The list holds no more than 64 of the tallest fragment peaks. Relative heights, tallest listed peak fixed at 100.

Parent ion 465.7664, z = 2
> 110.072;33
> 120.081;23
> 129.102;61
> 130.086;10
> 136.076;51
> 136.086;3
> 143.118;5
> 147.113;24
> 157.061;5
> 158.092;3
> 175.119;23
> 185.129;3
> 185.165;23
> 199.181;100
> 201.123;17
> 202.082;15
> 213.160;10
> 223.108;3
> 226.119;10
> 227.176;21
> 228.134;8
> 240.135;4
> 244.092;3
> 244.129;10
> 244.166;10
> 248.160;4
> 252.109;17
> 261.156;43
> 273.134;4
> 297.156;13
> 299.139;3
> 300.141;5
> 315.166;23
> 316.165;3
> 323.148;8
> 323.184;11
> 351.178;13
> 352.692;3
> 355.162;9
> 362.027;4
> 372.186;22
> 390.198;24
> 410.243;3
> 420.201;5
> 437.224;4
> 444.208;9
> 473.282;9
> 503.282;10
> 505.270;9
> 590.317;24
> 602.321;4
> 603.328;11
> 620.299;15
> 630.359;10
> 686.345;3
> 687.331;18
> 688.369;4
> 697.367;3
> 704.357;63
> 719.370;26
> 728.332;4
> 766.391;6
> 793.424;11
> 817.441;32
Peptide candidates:
- ILNSIENK [very high, 99%]
Molecular formula: C40H71N11O14 | Neutral mass: 929.518 Da | Order not fixed by the main ion series: none
Explained peaks: 129.102 (y1-H2O), 130.086 (y1-NH3), 147.113 (y1), 199.181 (a2), 201.123 (internal SI), 202.082 (internal NS), 227.176 (b2), 228.134 (internal LN), 244.092 (internal EN), 244.129 (y2-NH3), 261.156 (y2), 297.156 (internal LNS-H2O), 315.166 (internal LNS), 372.186 (y3-H2O), 390.198 (y3), 410.243 (b4-H2O), 444.208 (internal NSIE), 503.282 (y4), 590.317 (y5), 686.345 (y6-H2O), 687.331 (y6-NH3), 704.357 (y6), 817.441 (y7)

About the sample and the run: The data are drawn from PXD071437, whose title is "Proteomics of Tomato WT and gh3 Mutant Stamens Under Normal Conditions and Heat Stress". The biological material was derived from Solanum lycopersicum. Sample conditions: strain: Micro-Tom; material: stamens from 10 mm floral buds. Digested with trypsin. The experiment used Q Exactive as its mass spectrometer.